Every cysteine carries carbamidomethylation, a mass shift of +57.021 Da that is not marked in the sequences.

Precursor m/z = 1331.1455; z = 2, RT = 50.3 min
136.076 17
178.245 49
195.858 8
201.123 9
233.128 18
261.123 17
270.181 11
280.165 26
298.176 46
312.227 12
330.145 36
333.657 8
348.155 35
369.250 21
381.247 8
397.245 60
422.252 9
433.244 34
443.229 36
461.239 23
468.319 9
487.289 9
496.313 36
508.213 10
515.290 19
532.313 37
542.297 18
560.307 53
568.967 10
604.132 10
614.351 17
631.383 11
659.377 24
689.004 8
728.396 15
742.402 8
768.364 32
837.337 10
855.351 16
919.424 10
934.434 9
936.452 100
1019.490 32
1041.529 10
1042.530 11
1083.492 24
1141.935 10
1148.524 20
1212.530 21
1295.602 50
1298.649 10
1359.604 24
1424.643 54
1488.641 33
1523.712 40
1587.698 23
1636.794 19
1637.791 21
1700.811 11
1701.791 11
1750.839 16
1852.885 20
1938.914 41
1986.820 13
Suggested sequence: YPSIVVSTNLVEFEM(+15.99)PAGGTTNYR
Assignment confidence: 99%
Other contenders: none close
Elemental formula: C118H181N29O39S; Intensity explained: 75%; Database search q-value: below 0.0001; Taxon: Prevotella intermedia; Residues whose order the peaks leave open: Y1-P2, S7-L10, P16-A17, G18-R24
Assignments:
768.364  y7
936.452  y9
1083.492  y10
1212.530  y11
1359.604  y12
1488.641  y13
1587.698  y14
261.123  b2
348.155  b3
461.239  b4
560.307  b5
659.377  b6
919.424  y9-NH3
1019.490  y10-CH4SO
1295.602  y12-CH4SO
1424.643  y13-CH4SO
1523.712  y14-CH4SO
1636.794  y15-CH4SO
1750.839  y16-CH4SO
1938.914  y18-CH4SO
330.145  b3-H2O
443.229  b4-H2O
542.297  b5-H2O
728.396  b7-H2O
233.128  a2
433.244  a4
532.313  a5
631.383  a6
280.165  internal PSI-H2O
298.176  internal PSI
312.227  internal IVV
397.245  internal PSIV
496.313  internal PSIVV
136.076  immonium Y
1637.791  y15-CH4SO M+1

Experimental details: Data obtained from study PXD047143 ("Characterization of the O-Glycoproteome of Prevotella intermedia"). Taxon: Prevotella intermedia ATCC 25611 = DSM 20706. The sample: strain: ATCC 25611. Proteolysis was carried out with trypsin. Mass spectrometer used: Orbitrap Fusion Lumos.